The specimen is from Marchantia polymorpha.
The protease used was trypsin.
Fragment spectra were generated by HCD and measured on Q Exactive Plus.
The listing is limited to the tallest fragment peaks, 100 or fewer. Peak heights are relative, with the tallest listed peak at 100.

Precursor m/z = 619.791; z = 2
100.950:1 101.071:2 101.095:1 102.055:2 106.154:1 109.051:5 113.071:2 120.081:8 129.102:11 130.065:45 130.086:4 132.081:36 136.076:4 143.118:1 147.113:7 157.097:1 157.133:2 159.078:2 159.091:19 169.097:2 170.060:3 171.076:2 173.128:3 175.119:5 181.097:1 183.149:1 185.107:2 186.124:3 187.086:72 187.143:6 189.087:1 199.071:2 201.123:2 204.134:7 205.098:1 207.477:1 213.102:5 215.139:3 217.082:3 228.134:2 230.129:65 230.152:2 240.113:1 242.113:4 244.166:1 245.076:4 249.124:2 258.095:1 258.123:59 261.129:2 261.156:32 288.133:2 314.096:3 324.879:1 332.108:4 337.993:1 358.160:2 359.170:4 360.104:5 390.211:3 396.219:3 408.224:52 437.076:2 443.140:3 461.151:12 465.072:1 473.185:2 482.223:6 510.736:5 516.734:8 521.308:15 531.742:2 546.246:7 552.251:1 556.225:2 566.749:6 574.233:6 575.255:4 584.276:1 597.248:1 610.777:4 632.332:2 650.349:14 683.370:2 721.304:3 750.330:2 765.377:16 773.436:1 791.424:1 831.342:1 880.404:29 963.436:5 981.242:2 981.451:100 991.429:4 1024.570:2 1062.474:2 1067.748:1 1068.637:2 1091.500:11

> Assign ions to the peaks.
147.113	y1
204.134	y2
261.156	y3
408.224	y4
521.308	y5
650.349	y6
765.377	y7
880.404	y8
981.451	y9
258.123	b2
359.170	b3
129.102	y1-H2O
130.086	y1-NH3
186.124	y2-H2O
390.211	y4-H2O
963.436	y9-H2O
482.223	y9-H2O++
240.113	b2-H2O
230.129	a2
610.777	prec-H2O++
189.087	int TD-CO
199.071	int TD-H2O
205.098	int FG
217.082	int TD
245.076	int DE
288.133	int WT
314.096	int TDD-H2O
332.108	int TDD
358.160	int DEI
360.104	int DDE
461.151	int TDDE
473.185	int DDEI
102.055	immonium E
120.081	immonium F
159.091	immonium W

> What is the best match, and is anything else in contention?
AWTDDEIFGGK (0.99)

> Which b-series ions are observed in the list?
b2 and b3.

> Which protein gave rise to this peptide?
Pentacotripeptide-repeat region of PRORP domain-containing protein (AXG93_4102s1040, A0A176VYQ6), residues 556 to 566.

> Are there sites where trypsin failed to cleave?
There are none.

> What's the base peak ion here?
The signal at m/z 981.451 is annotated y9: the last 9 residues (TDDEIFGGK), charge 1+.